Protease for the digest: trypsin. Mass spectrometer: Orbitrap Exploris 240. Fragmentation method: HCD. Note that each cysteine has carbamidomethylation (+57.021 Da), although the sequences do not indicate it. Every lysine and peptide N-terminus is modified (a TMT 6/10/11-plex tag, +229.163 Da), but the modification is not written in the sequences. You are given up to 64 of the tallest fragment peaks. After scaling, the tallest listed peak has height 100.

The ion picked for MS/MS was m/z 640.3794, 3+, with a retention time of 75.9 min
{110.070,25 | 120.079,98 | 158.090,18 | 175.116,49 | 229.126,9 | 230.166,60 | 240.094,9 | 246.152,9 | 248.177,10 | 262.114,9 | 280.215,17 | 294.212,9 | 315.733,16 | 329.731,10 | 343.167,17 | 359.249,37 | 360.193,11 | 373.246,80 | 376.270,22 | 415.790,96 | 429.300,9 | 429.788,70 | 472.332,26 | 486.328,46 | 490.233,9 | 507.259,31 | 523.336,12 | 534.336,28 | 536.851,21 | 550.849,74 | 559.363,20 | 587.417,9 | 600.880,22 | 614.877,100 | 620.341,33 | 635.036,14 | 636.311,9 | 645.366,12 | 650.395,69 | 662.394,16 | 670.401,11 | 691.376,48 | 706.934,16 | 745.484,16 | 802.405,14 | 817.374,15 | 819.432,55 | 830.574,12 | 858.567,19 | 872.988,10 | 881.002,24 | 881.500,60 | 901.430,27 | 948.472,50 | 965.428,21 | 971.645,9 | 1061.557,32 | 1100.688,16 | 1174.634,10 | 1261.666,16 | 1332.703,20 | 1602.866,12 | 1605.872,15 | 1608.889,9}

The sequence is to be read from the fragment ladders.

The precursor sits at m/z 640.3794 with charge 3+, so the neutral mass is 1918.116 Da.

For the y series, read from the C-terminus and start from water plus a proton (19.018):
y1 175.116: +156.098 = R
y2 246.152: +71.036 = A
y3 360.193: +114.041 = N
y4 507.259: +147.066 = F
y5 620.341: +113.082 = L/I
y6 691.376: +71.035 = A
y7 819.432: +128.056 = Q
y8 948.472: +129.040 = E
y9 1061.557: +113.085 = L/I
y10 1174.634: +113.077 = L/I
y11 1261.666: +87.032 = S
y12 1332.703: +71.037 = A
Taking the last y ion from MH+ leaves 586.42 = K(+229.16) with the terminal +229.16

In the b series, reading runs from the N-terminus and begins at a proton (1.007):
b1 587.417: +586.410 = K(+229.16) with the terminal +229.16
b3 745.484: +158.067 = a gap that fits A + S, or G + T (order open)
b4 858.567: +113.083 = L/I
b5 971.645: +113.078 = L/I
b6 1100.688: +129.043 = E

KASLLEQALFNAR is the matched peptide, and its calculated mass is 1918.141 Da. These steps cannot tell L from I.

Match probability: 0.99
Fragment matches: 120.08: immonium F, 158.09: y1-NH3, 175.12: y1, 229.13: y2-NH3, 230.17: cleaved tag, 246.15: y2, 262.11: internal FN, 294.21: b1(2+), 329.73: b2(2+), 343.17: y3-NH3, 360.19: y3, 373.25: b3(2+), 429.79: b4(2+), 486.33: b5(2+), 490.23: y4-NH3, 507.26: y4, 550.85: b6(2+), 587.42: b1, 614.88: b7(2+), 620.34: y5, 650.40: b8(2+), 691.38: y6, 706.93: b9(2+), 745.48: b3, 802.41: y7-NH3, 819.43: y7, 830.57: a4, 858.57: b4, 948.47: y8, 971.65: b5, 1061.56: y9, 1100.69: b6, 1174.63: y10, 1261.67: y11, 1332.70: y12